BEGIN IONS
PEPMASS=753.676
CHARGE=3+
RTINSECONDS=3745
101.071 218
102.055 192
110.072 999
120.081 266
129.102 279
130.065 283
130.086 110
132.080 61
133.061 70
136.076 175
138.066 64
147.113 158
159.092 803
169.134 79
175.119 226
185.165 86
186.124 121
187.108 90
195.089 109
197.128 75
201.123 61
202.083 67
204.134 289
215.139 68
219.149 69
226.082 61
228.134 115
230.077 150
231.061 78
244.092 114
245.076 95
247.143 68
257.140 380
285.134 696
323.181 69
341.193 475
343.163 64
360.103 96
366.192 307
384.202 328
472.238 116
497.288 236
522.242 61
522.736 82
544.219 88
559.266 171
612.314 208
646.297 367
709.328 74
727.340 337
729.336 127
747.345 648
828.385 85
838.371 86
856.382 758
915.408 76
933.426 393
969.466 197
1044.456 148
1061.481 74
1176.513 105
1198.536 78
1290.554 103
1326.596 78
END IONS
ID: HFVIDDELNDQWTSSMHGK
P(correct): 0.99
Lower-ranked matches: none found
PTMs: none
Elemental formula: C98H143N27O33S
Calculated mass: 2258.0062 Da
Bonds covered: 17 of 18
Protein match: SD10041p (IKKepsilon, Q86PE7)
Residues: 523-541
Peak annotations: 101.071 imm. Q | 102.055 imm. E | 110.072 imm. H | 120.081 imm. F | 129.102 y1-18 | 130.086 y1-17 | 147.113 y1 | 159.092 imm. W | 186.124 y2-18 | 187.108 y2-17 | 195.089 internal HG | 202.083 internal ND-28 | 204.134 y2 | 219.149 internal FV-28 | 228.134 internal LN | 230.077 internal ND | 231.061 internal DD | 244.092 internal DQ | 245.076 internal DE | 247.143 internal FV | 257.140 a2 | 285.134 b2 | 323.181 y3-18 | 341.193 y3 | 343.163 internal LND | 360.103 internal DDE | 366.192 b3-18 | 384.202 b3 | 472.238 y4 | 497.288 b4 | 522.242 y9-18^2 | 522.736 y9-17^2 | 544.219 internal NDQW | 559.266 y5 | 612.314 b5 | 646.297 y6 | 709.328 b6-18 | 727.340 b6 | 729.336 y7-18 | 747.345 y7 | 828.385 a7 | 838.371 b7-18 | 856.382 b7 | 915.408 y8-18 | 933.426 y8 | 969.466 b8 | 1044.456 y9-17 | 1061.481 y9 | 1176.513 y10 | 1198.536 b10 | 1290.554 y11 | 1326.596 b11

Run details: Origin (species): Drosophila melanogaster. The peptides come from proteins digested with trypsin. Instrument = Q Exactive; fragmentation = HCD.